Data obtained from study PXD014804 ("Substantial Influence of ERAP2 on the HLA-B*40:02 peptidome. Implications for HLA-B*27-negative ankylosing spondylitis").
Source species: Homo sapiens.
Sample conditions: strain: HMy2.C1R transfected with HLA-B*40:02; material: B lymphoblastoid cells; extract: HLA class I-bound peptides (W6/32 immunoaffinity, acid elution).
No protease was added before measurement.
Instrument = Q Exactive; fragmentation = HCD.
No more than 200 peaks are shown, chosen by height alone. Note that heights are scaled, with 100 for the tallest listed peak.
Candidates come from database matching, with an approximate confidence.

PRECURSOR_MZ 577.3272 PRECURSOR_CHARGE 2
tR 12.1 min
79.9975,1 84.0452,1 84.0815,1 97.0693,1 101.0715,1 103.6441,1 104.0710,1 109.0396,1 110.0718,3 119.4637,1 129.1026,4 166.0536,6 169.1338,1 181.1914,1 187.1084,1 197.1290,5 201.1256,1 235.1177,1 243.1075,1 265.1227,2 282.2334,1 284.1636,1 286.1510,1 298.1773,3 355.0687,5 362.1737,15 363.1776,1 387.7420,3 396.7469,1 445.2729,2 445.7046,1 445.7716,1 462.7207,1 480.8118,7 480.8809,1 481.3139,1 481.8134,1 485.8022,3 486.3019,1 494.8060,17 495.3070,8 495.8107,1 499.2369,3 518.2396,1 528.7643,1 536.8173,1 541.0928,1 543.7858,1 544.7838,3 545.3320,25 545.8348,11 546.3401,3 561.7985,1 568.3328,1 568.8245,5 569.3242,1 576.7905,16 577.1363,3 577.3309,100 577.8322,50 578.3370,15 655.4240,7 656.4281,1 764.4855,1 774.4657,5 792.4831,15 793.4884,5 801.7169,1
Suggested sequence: REKLKHPVM[Oxidation]
Reliability: very high, 98%
Monoisotopic mass: 1152.6437 Da
Error: -3.4 ppm
Cleavages seen: 5 of 8
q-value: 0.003
Taxon: Homo sapiens
Neutral mass: 1152.640 Da
Order taken from the database: R1-E2, K3-K5
Fragment annotation:
* 84.05 = immonium E-H2O
* 84.08 = immonium K-NH3
* 110.07 = immonium H
* 166.05 = y1
* 169.13 = internal-PV-CO
* 197.13 = internal-PV
* 201.13 = y2-CH4SO
* 235.12 = internal-HP
* 265.12 = y2
* 286.15 = b2
* 298.18 = y3-CH4SO
* 362.17 = y3
* 363.18 = y3 M+1
* 387.74 = b6-H2O 2+
* 396.75 = b6 2+
* 445.27 = b7 2+
* 445.77 = b7 2+ M+1
* 485.80 = b8-H2O 2+
* 486.30 = b8-H2O 2+ M+1
* 494.81 = b8 2+
* 495.31 = b8 2+ M+1
* 495.81 = b8 2+ M+2
* 499.24 = y4
* 545.33 = precursor-CH4SO 2+
* 545.83 = precursor-CH4SO 2+ M+1
* 546.34 = precursor-CH4SO 2+ M+2
* 568.33 = precursor-H2O 2+
* 568.82 = precursor-NH3 2+
* 569.32 = precursor-NH3 2+ M+1
* 577.33 = precursor 2+
* 577.83 = precursor 2+ M+1
* 578.34 = precursor 2+ M+2
* 655.42 = b5
* 656.43 = b5 M+1
* 764.49 = a6
* 774.47 = b6-H2O
* 792.48 = b6
* 793.49 = b6 M+1